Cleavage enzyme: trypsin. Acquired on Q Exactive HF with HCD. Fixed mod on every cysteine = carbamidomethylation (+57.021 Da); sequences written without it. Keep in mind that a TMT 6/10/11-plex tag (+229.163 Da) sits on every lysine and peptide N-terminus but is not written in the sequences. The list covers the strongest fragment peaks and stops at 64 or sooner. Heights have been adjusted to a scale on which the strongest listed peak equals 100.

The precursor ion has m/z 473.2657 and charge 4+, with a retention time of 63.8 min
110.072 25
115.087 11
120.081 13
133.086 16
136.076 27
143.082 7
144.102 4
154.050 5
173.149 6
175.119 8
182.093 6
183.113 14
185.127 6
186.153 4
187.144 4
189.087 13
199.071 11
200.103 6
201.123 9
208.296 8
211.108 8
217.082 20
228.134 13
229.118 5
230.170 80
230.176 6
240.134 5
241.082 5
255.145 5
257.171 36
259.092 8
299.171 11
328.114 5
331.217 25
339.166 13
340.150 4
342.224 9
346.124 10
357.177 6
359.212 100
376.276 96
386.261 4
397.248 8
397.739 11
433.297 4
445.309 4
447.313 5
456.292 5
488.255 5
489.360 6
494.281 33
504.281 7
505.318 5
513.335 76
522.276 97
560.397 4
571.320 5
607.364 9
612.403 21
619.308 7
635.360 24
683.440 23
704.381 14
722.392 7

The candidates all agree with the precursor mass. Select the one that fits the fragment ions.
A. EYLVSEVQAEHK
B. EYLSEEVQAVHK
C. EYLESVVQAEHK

B, sequence EYLSEEVQAVHK. Match counts for b and y ions: 6 for A, 10 for B and 6 for C.

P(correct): 0.99
Ions assigned:
m/z 359.212: b1
m/z 522.276: b2
m/z 376.276: y1
m/z 230.170: tag ion
m/z 513.335: y2
m/z 257.171: y2²⁺
m/z 494.281: a2
m/z 136.076: immonium Y
m/z 331.217: a1
m/z 110.072: immonium H
m/z 635.360: b3
m/z 683.440: y4
m/z 612.403: y3
m/z 217.082: int SE
m/z 704.381: b4-H2O
m/z 183.113: int LS-H2O
m/z 339.166: int EVQ-H2O
m/z 189.087: int SE-CO
m/z 228.134: int VQ
m/z 299.171: int VQA
m/z 397.739: y5-NH3²⁺
m/z 199.071: int SE-H2O
m/z 346.124: int SEE
m/z 342.224: y4²⁺
m/z 607.364: a3
m/z 201.123: int LS
m/z 211.108: int EV-H2O
m/z 259.092: int EE
m/z 722.392: b4
m/z 200.103: int QA
m/z 357.177: int EVQ
m/z 229.118: int EV
m/z 241.082: int EE-H2O
m/z 328.114: int SEE-H2O